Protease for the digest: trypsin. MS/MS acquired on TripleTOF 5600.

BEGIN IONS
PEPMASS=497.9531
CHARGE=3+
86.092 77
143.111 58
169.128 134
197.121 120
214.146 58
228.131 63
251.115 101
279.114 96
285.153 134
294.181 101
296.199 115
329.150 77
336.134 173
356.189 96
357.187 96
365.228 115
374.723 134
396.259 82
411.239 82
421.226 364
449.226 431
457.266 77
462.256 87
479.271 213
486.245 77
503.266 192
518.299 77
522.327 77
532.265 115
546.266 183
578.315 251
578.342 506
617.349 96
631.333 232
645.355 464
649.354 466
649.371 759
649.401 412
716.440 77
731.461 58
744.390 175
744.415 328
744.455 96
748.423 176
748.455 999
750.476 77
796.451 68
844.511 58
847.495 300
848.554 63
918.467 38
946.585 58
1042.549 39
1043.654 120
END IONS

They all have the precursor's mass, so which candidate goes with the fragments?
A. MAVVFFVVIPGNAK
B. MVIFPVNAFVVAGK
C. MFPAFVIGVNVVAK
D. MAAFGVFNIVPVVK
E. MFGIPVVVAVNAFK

E
Ion types: b and y; matched: 0 for A, 0 for B, 1 for C, 0 for D and 13 for E.

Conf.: very high
What each peak is: 649.37 is y6, 645.36 is b6, 449.23 is b4, 421.23 is a4, 744.42 is b7, 847.50 is y8, 479.27 is y4, 546.27 is b5, 748.42 is y7, 336.13 is b3, 374.72 is y7^2, 296.20 is internal PVV, 294.18 is y2, 279.11 is b2, 617.35 is a6, 946.59 is y9